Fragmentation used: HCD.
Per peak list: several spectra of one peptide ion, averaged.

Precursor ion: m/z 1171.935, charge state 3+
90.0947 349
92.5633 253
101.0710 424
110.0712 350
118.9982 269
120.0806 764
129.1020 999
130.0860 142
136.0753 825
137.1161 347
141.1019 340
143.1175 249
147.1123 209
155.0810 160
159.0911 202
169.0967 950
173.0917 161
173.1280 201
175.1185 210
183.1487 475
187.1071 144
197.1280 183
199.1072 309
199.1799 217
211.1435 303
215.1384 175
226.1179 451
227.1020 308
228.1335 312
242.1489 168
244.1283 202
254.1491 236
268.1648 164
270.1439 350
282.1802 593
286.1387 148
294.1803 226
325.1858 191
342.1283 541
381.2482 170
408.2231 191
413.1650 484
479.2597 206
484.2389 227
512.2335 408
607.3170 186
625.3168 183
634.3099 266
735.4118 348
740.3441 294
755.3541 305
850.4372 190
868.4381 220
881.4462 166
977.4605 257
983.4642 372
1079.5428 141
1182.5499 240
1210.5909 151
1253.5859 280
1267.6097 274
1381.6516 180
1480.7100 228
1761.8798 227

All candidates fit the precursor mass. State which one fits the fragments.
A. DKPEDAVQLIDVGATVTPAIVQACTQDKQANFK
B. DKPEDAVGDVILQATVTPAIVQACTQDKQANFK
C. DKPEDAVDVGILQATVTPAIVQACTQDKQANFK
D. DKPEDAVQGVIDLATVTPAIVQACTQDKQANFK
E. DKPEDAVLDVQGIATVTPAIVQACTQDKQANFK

E fits best. Matches among the b and y ions: 16 for A, 16 for B, 16 for C, 18 for D and 21 for E.

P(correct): 99%
Peak labels:
ion	m/z
Imm-Q	101.0710
Imm-F	120.0806
y1-18	129.1020
y1-17	130.0860
y1	147.1123
b2-18	226.1179
b2-17	227.1020
int. GIA	242.1489
b2	244.1283
int. TPA	270.1439
int. PAI	282.1802
int. DAV	286.1387
y2	294.1803
int. PED	342.1283
int. PAIV	381.2482
y3	408.2231
int. PEDA	413.1650
y4	479.2597
int. PEDAV	512.2335
y5	607.3170
int. PEDAVL	625.3168
b12^2	634.3099
y6	735.4118
b7	755.3541
y7	850.4372
b8	868.4381
y16^2	881.4462
b9	983.4642
y9	1079.5428
y10	1182.5499
b11	1210.5909
y11	1253.5859
b12	1267.6097
y12	1381.6516
y13	1480.7100
y16	1761.8798